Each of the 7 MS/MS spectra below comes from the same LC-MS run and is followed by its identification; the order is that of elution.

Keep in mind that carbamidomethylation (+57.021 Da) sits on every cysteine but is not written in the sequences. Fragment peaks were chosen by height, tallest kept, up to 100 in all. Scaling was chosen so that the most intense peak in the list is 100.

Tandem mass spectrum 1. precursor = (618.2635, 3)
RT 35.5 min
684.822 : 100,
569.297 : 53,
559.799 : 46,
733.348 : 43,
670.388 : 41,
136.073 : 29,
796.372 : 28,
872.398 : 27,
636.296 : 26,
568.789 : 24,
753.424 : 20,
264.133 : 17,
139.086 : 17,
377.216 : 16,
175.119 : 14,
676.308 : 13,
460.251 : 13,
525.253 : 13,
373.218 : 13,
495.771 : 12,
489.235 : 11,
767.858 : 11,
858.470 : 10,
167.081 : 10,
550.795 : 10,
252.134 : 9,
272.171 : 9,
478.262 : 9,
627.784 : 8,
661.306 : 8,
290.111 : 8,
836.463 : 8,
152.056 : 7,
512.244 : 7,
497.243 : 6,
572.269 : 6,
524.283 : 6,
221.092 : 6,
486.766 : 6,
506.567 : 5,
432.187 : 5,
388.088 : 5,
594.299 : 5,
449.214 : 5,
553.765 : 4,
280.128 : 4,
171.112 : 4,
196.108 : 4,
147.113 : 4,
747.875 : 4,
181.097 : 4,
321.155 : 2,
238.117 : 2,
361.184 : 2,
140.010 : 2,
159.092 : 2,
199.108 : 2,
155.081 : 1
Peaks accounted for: 175.119 [y1+ +R] | 361.184 [y3+ +GE] | 181.097 [y3++] | 238.117 [y4++ +N] | 661.306 [y5+ +W] | 872.398 [y7+ +PN] | 572.269 [y9++ +RD] | 636.296 [y10++ +Q] | 684.822 [y11++ +P] | 733.348 [y12++ +P] | 489.235 [y12+++] | 221.092 [b2+ +YG] | 388.088 [b3+ +S[+79.9663]] | 627.784 [y10-NH3++] | 676.308 [y11-NH3++] | 767.858 [y13-H3PO4++] | 796.372 [y14-H3PO4++] | 290.111 [b3-H3PO4+] | 497.243 [int(PQRD)] | 594.299 [int(PPQRD)] | 136.073 [imm. Y] | 159.092 [imm. W]
Candidate sequences:
1) YGS[+79.9663]PPQRDPNWNGER (very high)
Mods: phosphorylation on S3
Elemental formula: C76H110N25O28P
Protein: Protein CASC3 (CASC3, O15234)
Measured neutral mass: 1851.769 Da

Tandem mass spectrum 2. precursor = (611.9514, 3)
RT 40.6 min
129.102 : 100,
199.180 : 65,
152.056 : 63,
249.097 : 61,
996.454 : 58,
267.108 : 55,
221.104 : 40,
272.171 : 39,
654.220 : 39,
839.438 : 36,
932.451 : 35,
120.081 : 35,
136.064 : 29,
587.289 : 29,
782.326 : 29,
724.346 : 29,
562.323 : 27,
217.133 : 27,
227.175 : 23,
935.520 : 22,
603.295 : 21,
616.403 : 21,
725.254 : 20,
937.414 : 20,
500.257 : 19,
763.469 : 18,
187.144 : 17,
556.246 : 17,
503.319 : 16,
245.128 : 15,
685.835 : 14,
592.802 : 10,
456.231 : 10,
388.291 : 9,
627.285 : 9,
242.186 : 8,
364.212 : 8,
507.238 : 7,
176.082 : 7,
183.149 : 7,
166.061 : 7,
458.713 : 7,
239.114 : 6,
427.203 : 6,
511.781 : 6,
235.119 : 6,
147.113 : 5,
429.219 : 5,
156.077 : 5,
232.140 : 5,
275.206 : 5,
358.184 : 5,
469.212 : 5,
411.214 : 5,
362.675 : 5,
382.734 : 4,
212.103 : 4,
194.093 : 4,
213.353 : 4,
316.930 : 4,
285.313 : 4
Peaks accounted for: 147.113 [y1+ +K] | 275.206 [y2+ +K] | 388.291 [y3+ +L] | 503.319 [y4+ +D] | 616.403 [y5+ +L] | 763.469 [y6+ +F] | 935.520 [y8+ +GD] | 511.781 [y9++ +S] | 358.184 [b3+ +RNS] | 654.220 [b5+ +S[+79.9663]E] | 725.254 [b6+ +A] | 129.102 [y1-H2O+] | 427.203 [b4-H3PO4+] | 556.246 [b5-H3PO4+] | 627.285 [b6-H3PO4+] | 120.081 [imm. F]
Candidate sequences:
1) RNSS[+79.9663]EASSGDFLDLKK (high)
2) RNS[+79.9663]SEASSGDFLDLKK (very low)
Mods: phosphorylation on S4
Elemental formula: C73H121N22O31P
Protein: Isoform 2 of Jupiter microtubule associated homolog 1 (JPT1, Q9UK76-2)
Measured neutral mass: 1832.832 Da

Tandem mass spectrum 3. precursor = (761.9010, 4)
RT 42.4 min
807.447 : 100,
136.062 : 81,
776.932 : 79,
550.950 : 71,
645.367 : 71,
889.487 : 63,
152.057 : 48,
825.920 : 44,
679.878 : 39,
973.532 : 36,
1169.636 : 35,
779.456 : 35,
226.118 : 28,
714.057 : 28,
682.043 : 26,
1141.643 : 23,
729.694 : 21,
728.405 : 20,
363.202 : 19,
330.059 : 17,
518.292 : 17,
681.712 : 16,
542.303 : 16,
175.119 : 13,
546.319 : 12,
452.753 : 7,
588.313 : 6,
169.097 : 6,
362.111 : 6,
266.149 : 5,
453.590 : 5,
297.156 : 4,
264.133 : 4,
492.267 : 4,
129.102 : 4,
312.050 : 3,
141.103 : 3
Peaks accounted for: 175.119 [y1+ +R] | 546.319 [y10++] | 645.367 [y12++ +PT] | 825.920 [y15++ +PPS[+79.9663]] | 550.950 [y15+++] | 542.303 [b6+] | 807.447 [b9+ +PPA] | 452.753 [b10++ +P] | 1169.636 [b13+ +PPA] | 679.878 [y13-H3PO4++] | 728.405 [y14-H3PO4++] | 776.932 [y15-H3PO4++] | 889.487 [y17-H3PO4++] | 973.532 [y19-H3PO4++] | 226.118 [b3-H2O+] | 297.156 [b4-H2O+] | 779.456 [a9+] | 1141.643 [a13+] | 141.103 [int(PA-CO)] | 169.097 [int(PA)] | 266.149 [int(PPA)] | 362.111 [int(PPS[+79.9663])] | 363.202 [int(PPAP)] | 588.313 [int(PPPAPQ)]
Candidate sequences:
1) AATAARPPAPPPAPQPPS[+79.9663]PTPSPPRPTLAR (high)
Mods: phosphorylation on S18
Elemental formula: C133H215N40O40P
Protein: Proline-rich AKT1 substrate 1 (AKT1S1, Q96B36)
Measured neutral mass: 3043.575 Da

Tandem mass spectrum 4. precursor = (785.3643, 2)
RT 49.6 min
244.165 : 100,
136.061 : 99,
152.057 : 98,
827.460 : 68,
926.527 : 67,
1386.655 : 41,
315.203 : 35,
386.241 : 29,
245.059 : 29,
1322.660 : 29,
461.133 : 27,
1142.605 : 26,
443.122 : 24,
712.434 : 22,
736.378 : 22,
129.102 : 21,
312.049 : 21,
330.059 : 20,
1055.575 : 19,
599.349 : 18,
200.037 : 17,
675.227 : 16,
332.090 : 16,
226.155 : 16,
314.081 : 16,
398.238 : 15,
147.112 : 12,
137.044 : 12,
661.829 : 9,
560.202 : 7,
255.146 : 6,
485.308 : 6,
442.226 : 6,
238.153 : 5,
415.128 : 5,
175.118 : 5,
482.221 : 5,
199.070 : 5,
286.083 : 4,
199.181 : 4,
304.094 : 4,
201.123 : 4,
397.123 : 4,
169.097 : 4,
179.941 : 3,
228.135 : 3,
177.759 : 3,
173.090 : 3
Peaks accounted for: 147.112 [y1+ +K] | 244.165 [y2+ +P] | 315.203 [y3+ +A] | 386.241 [y4+ +A] | 485.308 [y5+ +V] | 599.349 [y6+ +N] | 712.434 [y7+ +L] | 827.460 [y8+ +D] | 926.527 [y9+ +V] | 1055.575 [y10+ +E] | 1142.605 [y11+ +S] | 129.102 [y1-H2O+] | 226.155 [y2-H2O+] | 736.378 [parent-H3PO4++] | 169.097 [int(AP)] | 228.135 [int(LN)] | 398.238 [int(LNVA)] | 442.226 [int(VDLN)]
Candidate sequences:
1) IS[+79.9663]M[+15.9949]SEVDLNVAAPK (high)
Mods: phosphorylation on S2 and oxidation on M3
Elemental formula: C63H109N16O26PS
Protein: Neuroblast differentiation-associated protein AHNAK (AHNAK, Q09666)
Measured neutral mass: 1568.714 Da

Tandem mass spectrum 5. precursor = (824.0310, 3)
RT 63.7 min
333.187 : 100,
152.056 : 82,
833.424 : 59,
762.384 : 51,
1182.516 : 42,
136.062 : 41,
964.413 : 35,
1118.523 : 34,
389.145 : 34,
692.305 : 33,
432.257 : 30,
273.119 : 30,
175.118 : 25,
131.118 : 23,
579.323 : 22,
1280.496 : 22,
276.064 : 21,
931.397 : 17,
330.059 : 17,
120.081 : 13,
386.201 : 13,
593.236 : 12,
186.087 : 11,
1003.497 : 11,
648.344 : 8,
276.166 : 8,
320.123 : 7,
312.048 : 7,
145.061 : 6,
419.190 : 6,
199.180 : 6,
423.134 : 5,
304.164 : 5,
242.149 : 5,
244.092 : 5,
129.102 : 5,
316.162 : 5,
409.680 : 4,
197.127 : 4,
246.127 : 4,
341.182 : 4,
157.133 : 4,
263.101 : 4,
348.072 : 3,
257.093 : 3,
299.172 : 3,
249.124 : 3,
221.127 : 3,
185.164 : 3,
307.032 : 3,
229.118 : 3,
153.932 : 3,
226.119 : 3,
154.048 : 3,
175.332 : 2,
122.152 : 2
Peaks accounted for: 175.118 [y1+ +R] | 276.166 [y2+ +T] | 333.187 [y3+ +G] | 432.257 [y4+ +V] | 579.323 [y5+ +F] | 931.397 [y8+ +ANS[+79.9663]] | 1280.496 [y11+ +DSM[+15.9949]] | 389.145 [b3+ +LCD] | 593.236 [b5+ +FG] | 692.305 [b6+ +V] | 964.413 [b9+ +SGQ] | 316.162 [y3-NH3+] | 648.344 [y6-H3PO4+] | 762.384 [y7-H3PO4+] | 833.424 [y8-H3PO4+] | 1182.516 [y11-H3PO4+] | 246.127 [a2+] | 145.061 [int(SG)] | 186.087 [int(GQ)] | 229.118 [int(ID)] | 242.149 [int(QL)] | 263.101 [int(DF)] | 273.119 [int(SGQ)] | 276.064 [int(CD)] | 299.172 [int(GQL)] | 304.164 [int(FGV)] | 320.123 [int(DFG)] | 386.201 [int(SGQL)] | 419.190 [int(DFGV)] | 423.134 [int(CDF)] | 120.081 [imm. F]
Candidate sequences:
1) LCDFGVSGQLIDSM[+15.9949]ANS[+79.9663]FVGTR (very high)
Mods: oxidation on M14 and phosphorylation on S17
Elemental formula: C101H161N28O38PS2
Measured neutral mass: 2469.071 Da

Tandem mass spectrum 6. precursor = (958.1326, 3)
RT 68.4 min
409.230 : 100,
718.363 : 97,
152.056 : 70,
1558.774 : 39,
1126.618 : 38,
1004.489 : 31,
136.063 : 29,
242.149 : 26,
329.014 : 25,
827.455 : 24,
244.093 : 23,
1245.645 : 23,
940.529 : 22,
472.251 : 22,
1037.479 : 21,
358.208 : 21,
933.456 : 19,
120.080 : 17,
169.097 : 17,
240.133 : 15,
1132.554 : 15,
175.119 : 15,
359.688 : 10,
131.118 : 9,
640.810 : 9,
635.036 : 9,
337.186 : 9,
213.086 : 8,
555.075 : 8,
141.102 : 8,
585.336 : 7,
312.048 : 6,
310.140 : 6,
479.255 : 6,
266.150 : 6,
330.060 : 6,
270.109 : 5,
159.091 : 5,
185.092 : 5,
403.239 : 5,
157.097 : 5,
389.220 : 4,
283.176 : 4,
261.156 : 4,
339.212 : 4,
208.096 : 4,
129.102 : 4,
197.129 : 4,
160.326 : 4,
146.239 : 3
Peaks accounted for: 175.119 [y1+ +R] | 409.230 [y3+ +PH] | 718.363 [y6+ +PPD] | 359.688 [y6++] | 933.456 [y8+ +SQ] | 1004.489 [y9+ +A] | 1132.554 [y10+ +Q] | 1245.645 [y11+ +L] | 1037.479 [b8+] | 640.810 [b11++ +SGV] | 339.212 [b3-H3PO4+] | 129.102 [int(GV-CO)] | 157.097 [int(GV)] | 185.092 [int(PD-CO)] | 213.086 [int(PD)] | 242.149 [int(LQ)] | 310.140 [int(PPD)] | 389.220 [int(FLQ)] | 120.080 [imm. F]
Candidate sequences:
1) RLS[+79.9663]LMEQVSGVEAFLQASQPPDPHR (high)
Mods: phosphorylation on S3
Elemental formula: C121H195N36O41PS
Protein: Insulin receptor substrate 2 (IRS2, Q9Y4H2)
Measured neutral mass: 2871.376 Da

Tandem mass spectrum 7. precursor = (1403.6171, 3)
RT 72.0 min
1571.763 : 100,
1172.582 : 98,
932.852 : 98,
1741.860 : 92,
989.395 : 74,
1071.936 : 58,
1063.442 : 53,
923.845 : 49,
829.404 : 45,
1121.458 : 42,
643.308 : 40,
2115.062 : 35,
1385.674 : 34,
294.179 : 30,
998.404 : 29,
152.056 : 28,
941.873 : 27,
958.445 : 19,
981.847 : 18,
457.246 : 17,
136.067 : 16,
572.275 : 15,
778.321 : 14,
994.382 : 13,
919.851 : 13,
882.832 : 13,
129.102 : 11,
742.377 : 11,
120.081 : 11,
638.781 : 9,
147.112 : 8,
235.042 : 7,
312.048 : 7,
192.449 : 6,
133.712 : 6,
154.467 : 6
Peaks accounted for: 147.112 [y1+ +K] | 294.179 [y2+ +F] | 457.246 [y3+ +Y] | 572.275 [y4+ +D] | 643.308 [y5+ +A] | 742.377 [y6+ +V] | 829.404 [y7+ +S] | 958.445 [y8+ +E] | 1172.582 [y10+ +TI] | 1385.674 [y12+ +NV] | 1571.763 [y14+ +GE] | 1741.860 [y16+ +GL] | 129.102 [y1-H2O+] | 778.321 [b7-H3PO4+] | 994.382 [b9-H3PO4+] | 941.873 [b17-H3PO4++] | 981.847 [b17-H2O++] | 998.404 [b18-H3PO4++] | 1071.936 [b19-H3PO4++] | 1121.458 [b20-H3PO4++] | 120.081 [imm. F]
Candidate sequences:
1) DQGS[+79.9663]RHDSEQDNSDNNTIFVQGLGENVTIESVADYFK (high)
2) DQGSRHDS[+79.9663]EQDNSDNNTIFVQGLGENVTIESVADYFK (very low)
3) DQGSRHDSEQDNS[+79.9663]DNNTIFVQGLGENVTIESVADYFK (very low)
Mods: phosphorylation on S4
Elemental formula: C173H263N50O71P
Protein: RNA-binding protein FUS (FUS, P35637)
Measured neutral mass: 4207.829 Da

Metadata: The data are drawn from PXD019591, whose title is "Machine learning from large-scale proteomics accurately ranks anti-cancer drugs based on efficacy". Derived from Homo sapiens. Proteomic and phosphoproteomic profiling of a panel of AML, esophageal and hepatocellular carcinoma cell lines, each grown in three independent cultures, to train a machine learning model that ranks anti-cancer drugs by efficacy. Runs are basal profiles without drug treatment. The sample: material: cancer cell line. Cleaved with trypsin. What were the spectra measured on? Q Exactive Plus.